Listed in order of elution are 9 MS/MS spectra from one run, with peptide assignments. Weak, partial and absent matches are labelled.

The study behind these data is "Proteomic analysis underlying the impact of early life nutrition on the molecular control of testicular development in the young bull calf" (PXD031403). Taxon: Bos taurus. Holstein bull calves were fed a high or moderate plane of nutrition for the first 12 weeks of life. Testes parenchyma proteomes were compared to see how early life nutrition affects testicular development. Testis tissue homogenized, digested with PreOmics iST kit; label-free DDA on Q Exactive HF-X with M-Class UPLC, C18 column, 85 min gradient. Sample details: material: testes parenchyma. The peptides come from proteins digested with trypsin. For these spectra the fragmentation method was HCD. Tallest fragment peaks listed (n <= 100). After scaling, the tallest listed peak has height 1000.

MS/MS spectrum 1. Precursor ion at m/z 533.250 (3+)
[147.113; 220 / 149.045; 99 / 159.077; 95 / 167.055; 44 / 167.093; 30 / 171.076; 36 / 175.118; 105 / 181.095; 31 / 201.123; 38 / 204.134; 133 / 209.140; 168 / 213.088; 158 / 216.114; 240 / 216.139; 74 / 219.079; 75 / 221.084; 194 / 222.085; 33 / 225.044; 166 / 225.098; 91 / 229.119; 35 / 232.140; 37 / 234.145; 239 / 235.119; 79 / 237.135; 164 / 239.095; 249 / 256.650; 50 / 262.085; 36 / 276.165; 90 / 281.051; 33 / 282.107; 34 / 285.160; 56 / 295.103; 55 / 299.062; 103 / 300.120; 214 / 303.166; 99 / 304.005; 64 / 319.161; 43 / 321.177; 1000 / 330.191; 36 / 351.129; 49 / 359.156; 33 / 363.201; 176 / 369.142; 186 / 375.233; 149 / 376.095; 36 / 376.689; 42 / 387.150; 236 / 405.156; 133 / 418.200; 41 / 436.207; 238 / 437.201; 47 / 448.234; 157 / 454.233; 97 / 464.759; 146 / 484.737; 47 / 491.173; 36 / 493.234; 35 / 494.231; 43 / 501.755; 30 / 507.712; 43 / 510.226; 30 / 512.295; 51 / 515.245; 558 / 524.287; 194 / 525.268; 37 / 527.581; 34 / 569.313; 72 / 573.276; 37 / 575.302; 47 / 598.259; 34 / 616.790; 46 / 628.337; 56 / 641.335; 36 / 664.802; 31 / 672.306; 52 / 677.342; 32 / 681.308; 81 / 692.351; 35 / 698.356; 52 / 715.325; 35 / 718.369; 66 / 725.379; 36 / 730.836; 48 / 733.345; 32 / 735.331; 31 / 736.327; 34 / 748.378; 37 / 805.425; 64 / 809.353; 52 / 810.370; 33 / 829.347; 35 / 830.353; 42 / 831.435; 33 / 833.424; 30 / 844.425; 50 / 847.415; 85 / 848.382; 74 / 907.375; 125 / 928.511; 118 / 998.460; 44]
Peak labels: y1 (175.12); y2 (276.17); y3 (375.23); y4 (569.31); y4²⁺ (285.16); y5 (698.36); y8 (998.46); y9²⁺ (573.28); y10²⁺ (616.79); y11²⁺ (681.31); y12²⁺ (730.84); b2 (237.14); y11-H2O²⁺ (672.31); a2 (209.14); precursor-NH3³⁺ (527.58)
Potential peptides:
1. HVESFGDQEH(cam)VTR: 35%
2. HVESFGD(cam)QEHVTR: 30%
3. HVESFGDQE(cam)HVTR: 10%
4. other: 25%

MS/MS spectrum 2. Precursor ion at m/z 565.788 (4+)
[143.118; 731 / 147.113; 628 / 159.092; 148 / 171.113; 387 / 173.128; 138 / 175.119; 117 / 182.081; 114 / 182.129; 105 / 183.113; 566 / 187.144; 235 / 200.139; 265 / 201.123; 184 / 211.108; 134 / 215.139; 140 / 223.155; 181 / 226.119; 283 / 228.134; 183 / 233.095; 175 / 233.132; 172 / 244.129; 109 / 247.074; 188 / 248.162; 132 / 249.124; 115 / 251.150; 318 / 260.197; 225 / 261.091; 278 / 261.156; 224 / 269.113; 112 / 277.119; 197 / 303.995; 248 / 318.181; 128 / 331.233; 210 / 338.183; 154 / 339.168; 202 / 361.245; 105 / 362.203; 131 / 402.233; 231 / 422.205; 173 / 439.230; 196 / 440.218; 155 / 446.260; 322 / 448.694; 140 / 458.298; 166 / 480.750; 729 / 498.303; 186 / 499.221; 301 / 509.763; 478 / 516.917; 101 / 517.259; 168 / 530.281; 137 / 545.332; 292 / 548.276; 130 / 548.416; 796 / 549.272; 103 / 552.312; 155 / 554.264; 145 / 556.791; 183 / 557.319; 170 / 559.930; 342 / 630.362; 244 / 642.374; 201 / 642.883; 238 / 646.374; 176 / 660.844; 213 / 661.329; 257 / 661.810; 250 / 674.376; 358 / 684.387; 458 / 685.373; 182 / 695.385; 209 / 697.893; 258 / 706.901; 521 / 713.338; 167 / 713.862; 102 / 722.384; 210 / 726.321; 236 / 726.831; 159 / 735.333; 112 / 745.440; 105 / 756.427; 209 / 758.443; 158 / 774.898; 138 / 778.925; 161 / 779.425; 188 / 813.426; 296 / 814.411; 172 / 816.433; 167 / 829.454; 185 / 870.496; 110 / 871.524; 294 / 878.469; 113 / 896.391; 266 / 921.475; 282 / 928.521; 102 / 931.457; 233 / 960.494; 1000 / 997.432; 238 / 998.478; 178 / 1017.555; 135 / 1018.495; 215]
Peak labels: y1 (147.11); y2 (260.20); y3 (361.25); y4 (458.30); y7 (829.45); y8 (928.52); y9²⁺ (557.32); y11²⁺ (642.37); y12²⁺ (706.90); y13²⁺ (756.43); b2 (247.07); y6-H2O (674.38); y6-NH3²⁺ (338.18); y12-H2O²⁺ (697.89)
Potential peptides:
1. MDSTANEVEAVK(cam)VHSFPTLK: 40%
2. other: 60%

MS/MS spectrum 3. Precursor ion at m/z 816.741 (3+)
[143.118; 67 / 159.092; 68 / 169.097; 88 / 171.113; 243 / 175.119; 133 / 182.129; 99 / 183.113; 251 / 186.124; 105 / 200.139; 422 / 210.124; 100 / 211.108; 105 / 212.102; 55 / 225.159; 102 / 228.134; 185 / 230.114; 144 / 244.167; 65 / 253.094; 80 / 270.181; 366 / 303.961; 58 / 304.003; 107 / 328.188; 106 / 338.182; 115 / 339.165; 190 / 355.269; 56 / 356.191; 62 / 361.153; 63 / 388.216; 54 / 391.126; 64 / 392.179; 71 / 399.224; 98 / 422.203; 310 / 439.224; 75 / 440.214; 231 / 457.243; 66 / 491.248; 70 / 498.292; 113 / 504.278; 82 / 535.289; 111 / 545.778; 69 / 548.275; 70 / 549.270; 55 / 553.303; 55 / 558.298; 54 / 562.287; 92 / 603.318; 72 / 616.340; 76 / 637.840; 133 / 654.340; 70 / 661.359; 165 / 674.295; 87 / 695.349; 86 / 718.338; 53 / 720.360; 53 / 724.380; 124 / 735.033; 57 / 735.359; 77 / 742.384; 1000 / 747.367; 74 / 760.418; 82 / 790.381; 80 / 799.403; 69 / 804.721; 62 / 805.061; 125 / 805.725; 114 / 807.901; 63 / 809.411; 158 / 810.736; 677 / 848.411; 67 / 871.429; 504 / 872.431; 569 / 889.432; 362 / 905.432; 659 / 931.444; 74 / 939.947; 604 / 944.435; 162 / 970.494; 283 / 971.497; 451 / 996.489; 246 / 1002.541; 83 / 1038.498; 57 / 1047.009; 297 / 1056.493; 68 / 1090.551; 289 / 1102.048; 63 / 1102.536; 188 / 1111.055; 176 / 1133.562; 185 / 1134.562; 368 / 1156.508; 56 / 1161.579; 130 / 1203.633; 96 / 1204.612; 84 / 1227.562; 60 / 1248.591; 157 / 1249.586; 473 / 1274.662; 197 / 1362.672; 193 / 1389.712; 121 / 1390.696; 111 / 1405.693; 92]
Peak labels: y1 (175.12); y4 (504.28); y6 (747.37); y7 (848.41); y8 (905.43); y9 (1090.55); y9²⁺ (545.78); y10 (1203.63); y11 (1274.66); y11²⁺ (637.84); y12 (1389.71); y12²⁺ (695.35); y14²⁺ (809.41); y15²⁺ (889.43); y16²⁺ (939.95); y17²⁺ (996.49); y18²⁺ (1047.01); y19²⁺ (1111.06); b2 (228.13); b3 (356.19); b4 (457.24); y16-NH3²⁺ (931.44); y18-NH3²⁺ (1038.50); y19-H2O²⁺ (1102.05); y19-NH3²⁺ (1102.54); b2-H2O (210.12); b2-NH3 (211.11); b3-H2O (338.18); b3-NH3 (339.17); b4-H2O (439.22); b4-NH3 (440.21); b5-NH3 (553.30); b6-NH3 (654.34); b11-H2O (1227.56); a2 (200.14); precursor-H2O³⁺ (810.74); internal QT-H2O (212.10); internal QT (230.11); internal TC(cam)E (391.13); internal VDAL (399.22)
Potential peptides:
1. QVQTLTC(cam)EVDALK(cam)GTNESLER: 90%

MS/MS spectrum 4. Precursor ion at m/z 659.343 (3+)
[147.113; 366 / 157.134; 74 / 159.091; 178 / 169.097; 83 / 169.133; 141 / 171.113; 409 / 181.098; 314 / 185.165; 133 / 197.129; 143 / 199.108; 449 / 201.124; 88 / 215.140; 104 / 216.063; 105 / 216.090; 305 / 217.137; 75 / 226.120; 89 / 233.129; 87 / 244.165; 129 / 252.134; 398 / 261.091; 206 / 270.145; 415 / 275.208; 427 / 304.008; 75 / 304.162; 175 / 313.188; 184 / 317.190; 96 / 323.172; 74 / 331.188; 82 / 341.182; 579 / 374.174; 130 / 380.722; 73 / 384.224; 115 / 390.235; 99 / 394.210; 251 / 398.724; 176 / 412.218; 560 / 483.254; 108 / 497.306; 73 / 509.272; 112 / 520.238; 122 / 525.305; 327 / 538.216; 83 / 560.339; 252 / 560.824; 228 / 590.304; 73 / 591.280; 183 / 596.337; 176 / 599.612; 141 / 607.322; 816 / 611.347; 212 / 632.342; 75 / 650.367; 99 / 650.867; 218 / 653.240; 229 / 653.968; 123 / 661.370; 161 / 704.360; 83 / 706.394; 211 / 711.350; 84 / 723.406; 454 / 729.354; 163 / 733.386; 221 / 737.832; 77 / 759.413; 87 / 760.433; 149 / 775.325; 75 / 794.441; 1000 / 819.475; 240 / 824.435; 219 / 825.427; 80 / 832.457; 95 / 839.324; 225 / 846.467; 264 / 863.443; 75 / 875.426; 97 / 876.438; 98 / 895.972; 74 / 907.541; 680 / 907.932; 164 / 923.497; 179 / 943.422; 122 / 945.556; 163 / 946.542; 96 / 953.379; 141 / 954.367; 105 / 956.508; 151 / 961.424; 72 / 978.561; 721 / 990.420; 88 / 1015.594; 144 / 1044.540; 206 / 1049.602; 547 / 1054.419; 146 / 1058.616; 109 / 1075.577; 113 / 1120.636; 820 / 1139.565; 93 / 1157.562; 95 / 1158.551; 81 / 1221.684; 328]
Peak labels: y5 (607.32); y5²⁺ (304.16); y6 (706.39); y7 (819.48); y9 (1015.59); b5 (520.24); b6 (591.28); b10 (961.42); b12 (1157.56); y5-NH3 (590.30); b10-H2O (943.42)
Potential peptides:
1. PSTAYAPEGSPVLVPAYTR: 85%
2. other: 15%

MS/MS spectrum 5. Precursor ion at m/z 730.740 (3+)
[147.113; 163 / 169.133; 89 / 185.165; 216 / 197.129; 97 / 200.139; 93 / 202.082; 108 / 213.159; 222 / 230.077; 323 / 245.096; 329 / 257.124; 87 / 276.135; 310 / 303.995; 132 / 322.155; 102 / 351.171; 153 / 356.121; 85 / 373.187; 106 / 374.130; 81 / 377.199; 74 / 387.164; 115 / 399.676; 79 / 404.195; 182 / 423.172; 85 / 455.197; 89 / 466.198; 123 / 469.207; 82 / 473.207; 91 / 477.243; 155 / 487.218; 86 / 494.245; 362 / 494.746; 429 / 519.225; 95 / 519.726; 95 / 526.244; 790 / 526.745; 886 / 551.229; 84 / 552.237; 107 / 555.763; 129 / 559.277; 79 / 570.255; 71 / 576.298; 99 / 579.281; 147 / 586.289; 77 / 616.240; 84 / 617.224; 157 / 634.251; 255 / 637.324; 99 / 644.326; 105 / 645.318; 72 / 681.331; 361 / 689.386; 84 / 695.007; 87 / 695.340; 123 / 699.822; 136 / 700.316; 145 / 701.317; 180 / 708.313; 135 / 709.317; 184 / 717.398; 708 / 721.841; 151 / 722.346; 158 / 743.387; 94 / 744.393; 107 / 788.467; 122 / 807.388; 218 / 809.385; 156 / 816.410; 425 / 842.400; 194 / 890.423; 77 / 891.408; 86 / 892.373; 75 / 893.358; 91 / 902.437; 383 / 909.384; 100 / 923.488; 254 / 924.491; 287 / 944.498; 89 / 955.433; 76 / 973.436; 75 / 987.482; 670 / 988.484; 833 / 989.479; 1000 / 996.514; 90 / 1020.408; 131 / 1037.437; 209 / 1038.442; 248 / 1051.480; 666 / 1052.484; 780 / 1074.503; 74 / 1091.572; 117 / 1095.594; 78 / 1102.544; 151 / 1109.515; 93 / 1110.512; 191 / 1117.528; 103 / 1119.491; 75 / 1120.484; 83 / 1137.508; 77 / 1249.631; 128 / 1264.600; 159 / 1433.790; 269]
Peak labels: y10 (1095.59); y14 (1433.79); y14²⁺ (717.40); b2 (213.16); y19-H2O²⁺ (944.50); a2 (185.17)
Potential peptides:
1. VLATSNGIPGLAVETGHVQVAR picked at isotope +1: 25%
2. VLATSN(deam)GIPGLAVETGHVQVAR: 15%
3. other: 60%

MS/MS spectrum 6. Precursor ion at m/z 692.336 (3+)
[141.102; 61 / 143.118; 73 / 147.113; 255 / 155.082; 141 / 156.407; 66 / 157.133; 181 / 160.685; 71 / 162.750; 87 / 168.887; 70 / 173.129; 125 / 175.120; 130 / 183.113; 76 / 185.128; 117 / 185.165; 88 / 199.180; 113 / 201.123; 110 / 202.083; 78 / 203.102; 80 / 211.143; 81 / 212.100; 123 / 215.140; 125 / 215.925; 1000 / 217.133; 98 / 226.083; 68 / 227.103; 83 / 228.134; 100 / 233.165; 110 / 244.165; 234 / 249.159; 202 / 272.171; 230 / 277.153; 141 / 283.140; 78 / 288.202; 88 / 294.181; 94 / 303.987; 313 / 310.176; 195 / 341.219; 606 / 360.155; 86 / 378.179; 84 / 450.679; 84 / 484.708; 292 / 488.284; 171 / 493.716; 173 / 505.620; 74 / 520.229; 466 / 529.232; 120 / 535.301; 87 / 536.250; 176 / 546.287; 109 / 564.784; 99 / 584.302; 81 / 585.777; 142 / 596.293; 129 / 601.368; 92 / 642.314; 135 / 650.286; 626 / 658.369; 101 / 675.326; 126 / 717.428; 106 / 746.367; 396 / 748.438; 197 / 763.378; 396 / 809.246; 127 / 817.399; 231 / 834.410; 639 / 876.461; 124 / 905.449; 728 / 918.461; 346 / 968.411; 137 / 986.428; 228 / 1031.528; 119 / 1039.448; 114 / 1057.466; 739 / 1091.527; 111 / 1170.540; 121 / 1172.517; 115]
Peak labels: y1 (175.12); y2 (288.20); y5 (650.29); y6 (763.38); y7 (834.41); y8 (905.45); b6 (596.29); b9 (986.43); b10 (1057.47); b11 (1170.54); y7-NH3 (817.40); b9-H2O (968.41); b10-H2O (1039.45); a2 (141.10); internal PGQ (283.14)
Potential peptides:
1. APGQLEC(cam)ETAIAALN(deam)SC(cam)LR: 55%
2. other: 45%

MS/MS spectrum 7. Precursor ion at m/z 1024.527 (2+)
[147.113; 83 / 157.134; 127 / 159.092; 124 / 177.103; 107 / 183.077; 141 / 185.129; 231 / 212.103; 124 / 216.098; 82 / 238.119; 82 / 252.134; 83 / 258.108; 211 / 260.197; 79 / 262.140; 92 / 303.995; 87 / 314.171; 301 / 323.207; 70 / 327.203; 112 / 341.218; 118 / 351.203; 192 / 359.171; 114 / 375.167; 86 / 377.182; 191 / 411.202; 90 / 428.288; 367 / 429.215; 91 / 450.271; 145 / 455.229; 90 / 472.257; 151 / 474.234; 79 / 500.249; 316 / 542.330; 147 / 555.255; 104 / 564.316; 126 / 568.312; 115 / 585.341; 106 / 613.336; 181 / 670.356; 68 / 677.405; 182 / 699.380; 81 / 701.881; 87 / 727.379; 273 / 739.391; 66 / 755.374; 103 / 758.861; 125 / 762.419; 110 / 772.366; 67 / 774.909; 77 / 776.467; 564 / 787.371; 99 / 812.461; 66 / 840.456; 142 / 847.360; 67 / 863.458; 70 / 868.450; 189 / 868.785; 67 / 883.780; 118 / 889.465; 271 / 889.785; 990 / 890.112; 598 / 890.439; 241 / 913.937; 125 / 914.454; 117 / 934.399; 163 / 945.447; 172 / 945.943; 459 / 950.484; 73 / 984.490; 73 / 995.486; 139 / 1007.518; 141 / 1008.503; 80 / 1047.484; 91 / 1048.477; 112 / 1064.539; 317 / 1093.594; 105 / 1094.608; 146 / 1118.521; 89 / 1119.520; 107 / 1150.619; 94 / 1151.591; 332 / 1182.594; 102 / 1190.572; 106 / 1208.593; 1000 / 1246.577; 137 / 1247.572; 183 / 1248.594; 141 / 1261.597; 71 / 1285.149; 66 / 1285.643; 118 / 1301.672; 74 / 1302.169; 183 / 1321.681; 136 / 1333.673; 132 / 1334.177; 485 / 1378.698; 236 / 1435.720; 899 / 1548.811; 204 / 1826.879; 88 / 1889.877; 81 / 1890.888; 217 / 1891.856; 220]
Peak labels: y1 (147.11); y2 (260.20); y13 (1208.59); y14 (1321.68); y15 (1378.70); y16 (1435.72); y17 (1548.81); y17²⁺ (774.91); b2 (185.13); b3 (314.17); b4 (500.25); b5 (613.34); b6 (670.36); b7 (727.38); b8 (840.46); y13-H2O (1190.57); a2 (157.13); a4 (472.26); a5 (585.34); a7 (699.38); internal GTG (216.10); internal LGGI (341.22); internal YNP (375.17); internal LEW-H2O (411.20); internal LEW (429.22); W immonium (159.09)
Potential peptides:
1. ALEWLGGIGTGGSTGYNPGLK: 75%
2. other: 25%

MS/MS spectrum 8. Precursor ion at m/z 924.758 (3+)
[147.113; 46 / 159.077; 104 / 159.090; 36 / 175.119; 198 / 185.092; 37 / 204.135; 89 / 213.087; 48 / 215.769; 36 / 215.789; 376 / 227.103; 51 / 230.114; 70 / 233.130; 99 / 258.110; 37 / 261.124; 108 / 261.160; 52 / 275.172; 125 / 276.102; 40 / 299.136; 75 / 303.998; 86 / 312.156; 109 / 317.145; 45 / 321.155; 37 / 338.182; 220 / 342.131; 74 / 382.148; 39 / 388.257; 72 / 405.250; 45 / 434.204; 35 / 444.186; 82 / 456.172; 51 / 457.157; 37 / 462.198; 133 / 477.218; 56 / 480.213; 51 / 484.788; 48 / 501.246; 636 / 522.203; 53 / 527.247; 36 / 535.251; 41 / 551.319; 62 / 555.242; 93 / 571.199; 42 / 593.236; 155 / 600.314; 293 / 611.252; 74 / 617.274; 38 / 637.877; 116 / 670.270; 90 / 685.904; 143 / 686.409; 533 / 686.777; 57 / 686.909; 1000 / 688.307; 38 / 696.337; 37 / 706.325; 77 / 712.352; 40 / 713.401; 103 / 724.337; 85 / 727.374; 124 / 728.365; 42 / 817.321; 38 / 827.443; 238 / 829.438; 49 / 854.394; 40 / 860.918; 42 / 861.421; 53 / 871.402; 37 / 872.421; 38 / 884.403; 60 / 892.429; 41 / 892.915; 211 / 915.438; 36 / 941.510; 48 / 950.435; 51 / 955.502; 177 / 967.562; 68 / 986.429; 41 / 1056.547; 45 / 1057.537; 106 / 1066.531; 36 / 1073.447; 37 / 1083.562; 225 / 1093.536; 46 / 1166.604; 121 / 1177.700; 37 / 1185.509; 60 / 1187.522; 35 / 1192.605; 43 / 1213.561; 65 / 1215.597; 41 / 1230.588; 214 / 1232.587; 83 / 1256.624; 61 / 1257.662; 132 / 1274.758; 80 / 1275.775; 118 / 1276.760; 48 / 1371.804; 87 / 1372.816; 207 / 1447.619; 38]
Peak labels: y1 (175.12); y2 (338.18); y3 (501.25); y4 (600.31); y5 (713.40); y6 (827.44); y7 (955.50); y8 (1083.56); y9 (1230.59); y14²⁺ (892.92); y15²⁺ (950.44); b2 (159.08); b3 (230.11); b4 (317.15); b5 (480.21); b6 (611.25); b7 (724.34); b8 (871.40); b9 (986.43); y2-NH3 (321.16); y8-NH3 (1066.53); y9-CH4SO (1166.60); y9-NH3 (1213.56); y14-CH4SO²⁺ (860.92); y14-NH3²⁺ (884.40); b4-H2O (299.14); b5-H2O (462.20); b6-H2O (593.24); b7-H2O (706.33); a7 (696.34); internal DPE (342.13); internal PEDN (456.17); internal DPED (457.16); internal PEDNV (555.24); y14-CH4SO²⁺+i (861.42)
Potential peptides:
1. SAASYMLFDPEDNVM(ox)QQNLVYYR picked at isotope +2: 99%

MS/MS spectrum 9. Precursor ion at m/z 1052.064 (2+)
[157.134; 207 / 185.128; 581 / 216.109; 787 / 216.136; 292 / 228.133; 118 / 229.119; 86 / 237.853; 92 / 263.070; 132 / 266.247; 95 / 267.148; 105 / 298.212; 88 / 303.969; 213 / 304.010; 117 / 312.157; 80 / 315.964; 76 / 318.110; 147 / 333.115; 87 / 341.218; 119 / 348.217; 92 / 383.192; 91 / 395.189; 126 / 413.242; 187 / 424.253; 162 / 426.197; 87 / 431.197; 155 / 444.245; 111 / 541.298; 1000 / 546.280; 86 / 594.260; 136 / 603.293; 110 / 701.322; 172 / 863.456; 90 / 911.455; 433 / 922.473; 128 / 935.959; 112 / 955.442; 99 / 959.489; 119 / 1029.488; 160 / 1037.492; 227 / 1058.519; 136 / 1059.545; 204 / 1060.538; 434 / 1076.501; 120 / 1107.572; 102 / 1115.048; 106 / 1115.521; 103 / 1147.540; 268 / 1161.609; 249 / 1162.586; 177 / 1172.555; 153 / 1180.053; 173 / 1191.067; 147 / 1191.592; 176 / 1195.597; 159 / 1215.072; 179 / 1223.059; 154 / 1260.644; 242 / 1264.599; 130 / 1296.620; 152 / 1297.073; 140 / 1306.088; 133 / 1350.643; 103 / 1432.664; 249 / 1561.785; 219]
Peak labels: y10 (1060.54); y11 (1161.61); y12 (1260.64); y15 (1561.79); b2 (228.13); b3 (341.22); b4-H2O (424.25)
Potential peptides:
1. NLLTVTAEVTGESAVLEVEK picked at isotope +1: 65%
2. other: 35%